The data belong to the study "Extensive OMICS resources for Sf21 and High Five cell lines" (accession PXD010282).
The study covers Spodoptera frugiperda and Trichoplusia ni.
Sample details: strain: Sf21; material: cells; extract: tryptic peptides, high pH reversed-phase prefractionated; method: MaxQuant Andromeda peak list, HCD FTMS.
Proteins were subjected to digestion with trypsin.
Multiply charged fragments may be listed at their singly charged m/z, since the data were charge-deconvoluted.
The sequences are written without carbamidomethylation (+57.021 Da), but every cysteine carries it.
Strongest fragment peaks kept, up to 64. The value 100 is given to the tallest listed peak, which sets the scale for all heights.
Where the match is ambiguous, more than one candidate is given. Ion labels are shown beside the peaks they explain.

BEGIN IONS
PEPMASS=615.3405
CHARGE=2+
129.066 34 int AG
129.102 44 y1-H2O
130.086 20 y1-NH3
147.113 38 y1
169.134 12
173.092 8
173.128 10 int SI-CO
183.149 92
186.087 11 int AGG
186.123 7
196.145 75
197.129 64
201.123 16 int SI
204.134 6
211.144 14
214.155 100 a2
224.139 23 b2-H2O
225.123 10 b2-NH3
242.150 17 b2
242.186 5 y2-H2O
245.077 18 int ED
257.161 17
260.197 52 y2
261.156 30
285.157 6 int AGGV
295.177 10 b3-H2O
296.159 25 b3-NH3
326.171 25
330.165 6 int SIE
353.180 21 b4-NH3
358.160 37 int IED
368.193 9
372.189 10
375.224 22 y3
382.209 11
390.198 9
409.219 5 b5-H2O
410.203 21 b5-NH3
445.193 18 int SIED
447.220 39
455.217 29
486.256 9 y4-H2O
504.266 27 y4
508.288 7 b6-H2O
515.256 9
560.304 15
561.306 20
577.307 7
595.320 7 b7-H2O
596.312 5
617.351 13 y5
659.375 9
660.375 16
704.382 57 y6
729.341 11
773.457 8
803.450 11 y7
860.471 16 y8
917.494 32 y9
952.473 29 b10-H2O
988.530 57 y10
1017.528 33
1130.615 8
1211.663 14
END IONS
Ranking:
1. QIAGGVSIEDLK, 99%
Explained intensity: 58%; Cleavages seen: 10 of 11; Residues the ladder does not order: Q1-I2